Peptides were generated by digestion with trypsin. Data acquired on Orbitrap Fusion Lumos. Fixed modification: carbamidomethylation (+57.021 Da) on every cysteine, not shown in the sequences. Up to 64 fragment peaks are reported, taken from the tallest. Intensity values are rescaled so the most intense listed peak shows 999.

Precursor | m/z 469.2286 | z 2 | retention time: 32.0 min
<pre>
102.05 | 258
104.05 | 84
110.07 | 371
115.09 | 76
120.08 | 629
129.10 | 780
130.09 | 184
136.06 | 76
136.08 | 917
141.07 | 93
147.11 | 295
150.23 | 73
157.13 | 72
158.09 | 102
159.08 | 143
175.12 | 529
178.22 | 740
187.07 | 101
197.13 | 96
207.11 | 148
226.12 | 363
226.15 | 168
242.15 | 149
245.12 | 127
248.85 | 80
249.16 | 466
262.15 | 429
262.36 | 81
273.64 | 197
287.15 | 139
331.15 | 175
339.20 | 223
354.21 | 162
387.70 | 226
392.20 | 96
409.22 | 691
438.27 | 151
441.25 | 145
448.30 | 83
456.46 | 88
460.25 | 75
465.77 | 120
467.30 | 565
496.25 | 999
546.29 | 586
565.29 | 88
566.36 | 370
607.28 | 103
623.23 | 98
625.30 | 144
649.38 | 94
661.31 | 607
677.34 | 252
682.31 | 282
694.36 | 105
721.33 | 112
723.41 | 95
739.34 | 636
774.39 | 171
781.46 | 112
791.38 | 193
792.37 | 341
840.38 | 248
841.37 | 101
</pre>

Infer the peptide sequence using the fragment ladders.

Precursor record: m/z 469.2286 | charge 2+ | neutral mass 936.443 Da.

y fragments, read from the C-terminus, starting with one water and one proton (19.018):
y1 175.12: +156.10 = R
y2 262.15: +87.03 = S
y3 409.22: +147.07 = F
y4 546.29: +137.07 = H
y5 661.31: +115.02 = D
y6 774.39: +113.08 = L/I
MH+ minus the last y ion: 163.06 = Y

The spectrum is assigned to YLDHFSR, calculated mass 936.445 Da. The mass differences alone cannot distinguish L from I.

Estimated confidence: almost certain, 99%
Annotation:
| m/z | ion |
|---|---|
| 175.12 | y1+ |
| 262.15 | y2+ |
| 409.22 | y3+ |
| 546.29 | y4+ |
| 273.64 | y4++ |
| 661.31 | y5+ |
| 331.15 | y5++ |
| 774.39 | y6+ |
| 387.70 | y6++ |
| 158.09 | y1-NH3+ |
| 245.12 | y2-NH3+ |
| 392.20 | y3-NH3+ |
| 249.16 | a2+ |
| 110.07 | imm. H |
| 120.08 | imm. F |
| 136.08 | imm. Y |